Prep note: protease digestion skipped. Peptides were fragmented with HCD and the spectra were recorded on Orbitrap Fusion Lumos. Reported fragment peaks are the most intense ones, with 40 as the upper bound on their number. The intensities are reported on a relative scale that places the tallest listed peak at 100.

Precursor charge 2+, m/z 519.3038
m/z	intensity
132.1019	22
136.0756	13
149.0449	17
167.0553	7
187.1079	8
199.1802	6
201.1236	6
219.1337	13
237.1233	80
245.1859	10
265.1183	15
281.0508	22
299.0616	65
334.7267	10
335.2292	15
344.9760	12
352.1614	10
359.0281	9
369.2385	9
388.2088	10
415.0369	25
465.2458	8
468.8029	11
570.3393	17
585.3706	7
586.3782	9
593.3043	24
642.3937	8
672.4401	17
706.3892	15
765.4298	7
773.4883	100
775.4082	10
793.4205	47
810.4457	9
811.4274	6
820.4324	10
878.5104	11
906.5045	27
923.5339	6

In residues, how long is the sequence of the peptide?
9 residues.

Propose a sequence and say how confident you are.
TYTSRLAII
Confidence in the match: 98%

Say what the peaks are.
132.1019  y1
136.0756  imm. Y
237.1233  a2
245.1859  y2
265.1183  b2
388.2088  b7-H2O++
672.4401  y6
765.4298  a7
773.4883  y7
775.4082  b7-H2O
793.4205  b7
878.5104  a8
906.5045  b8
Probably co-isolated: DVHIQINSI/2 at m/z 519.78, with y2 219.1337, b3 352.1614, b4 465.2458, b5 593.3043, b6 706.3892, b7 820.4324, y8 923.5339